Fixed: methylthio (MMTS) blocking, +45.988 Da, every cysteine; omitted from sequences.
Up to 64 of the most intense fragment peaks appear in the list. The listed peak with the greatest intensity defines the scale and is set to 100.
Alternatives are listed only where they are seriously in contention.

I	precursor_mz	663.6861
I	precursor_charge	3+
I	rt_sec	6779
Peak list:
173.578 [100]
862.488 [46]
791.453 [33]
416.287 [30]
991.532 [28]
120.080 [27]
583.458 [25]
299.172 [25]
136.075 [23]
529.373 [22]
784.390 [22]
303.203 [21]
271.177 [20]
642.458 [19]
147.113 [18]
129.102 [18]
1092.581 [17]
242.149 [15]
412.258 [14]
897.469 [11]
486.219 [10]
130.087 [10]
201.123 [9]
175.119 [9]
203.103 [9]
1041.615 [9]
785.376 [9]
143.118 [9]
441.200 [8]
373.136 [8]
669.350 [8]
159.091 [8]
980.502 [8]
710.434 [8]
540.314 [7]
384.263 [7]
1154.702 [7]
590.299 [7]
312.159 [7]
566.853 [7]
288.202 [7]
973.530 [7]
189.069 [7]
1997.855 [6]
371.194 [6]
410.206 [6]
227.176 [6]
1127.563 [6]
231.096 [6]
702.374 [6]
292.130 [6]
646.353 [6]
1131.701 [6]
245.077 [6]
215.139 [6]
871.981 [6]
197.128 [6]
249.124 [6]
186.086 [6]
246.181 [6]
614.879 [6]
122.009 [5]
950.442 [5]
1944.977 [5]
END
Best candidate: AGGILQEDITEACLILGVK (confidence 0.99)
Molecular formula: C86H149N21O28S2; Theoretical neutral mass: 1988.0322 Da; Precursor mass error: +2.1 ppm; Cleavages seen: 16 of 18; Source protein: Alpha-aminoadipic semialdehyde synthase, mitochondrial (Aass, Q99K67); Order taken from the database: A1-G3
Fragment ions:
ion	m/z
y1	147.11
y2	246.18
y3	303.20
y4	416.29
y5	529.37
y6	642.46
y7	791.45
y8	862.49
y9	991.53
y10	1092.58
b3	186.09
b4	299.17
b5	412.26
b6	540.31
b7	669.35
b8	784.39
b9	897.47
b11	1127.56
y1-H2O	129.10
y1-NH3	130.09
y9-H2O	973.53
b10-H2O	980.50
a4	271.18
a5	384.26
internal IT-H2O	197.13
internal TE-CO	203.10
internal IT	215.14
internal IL	227.18
internal TE	231.10
internal LQ	242.15
internal ED	245.08
internal LQE	371.19
internal QED	373.14
internal LQED	486.22

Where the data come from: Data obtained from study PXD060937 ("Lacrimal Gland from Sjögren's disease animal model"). Taxonomy: Mus musculus. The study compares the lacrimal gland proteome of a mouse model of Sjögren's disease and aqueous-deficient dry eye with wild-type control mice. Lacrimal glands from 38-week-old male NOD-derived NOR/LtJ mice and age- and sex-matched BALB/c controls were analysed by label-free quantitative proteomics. Lacrimal glands lysed in 8 M urea buffer, sonicated; 200 µg protein digested with trypsin/Lys-C on S-Trap; nanoLC (C18, 120 min gradient) on Orbitrap Fusion, DDA top-20 HCD, label-free quantitation. Recorded for this sample: material: lacrimal gland; strain: NOR/LtJ (NOD-derived); health: Sjögren's disease model (dry eye); time: 38 weeks of age; extract: urea lysate, S-Trap tryptic digest. The protease used was trypsin. Spectra were acquired by HCD fragmentation; the instrument was Orbitrap Fusion ETD.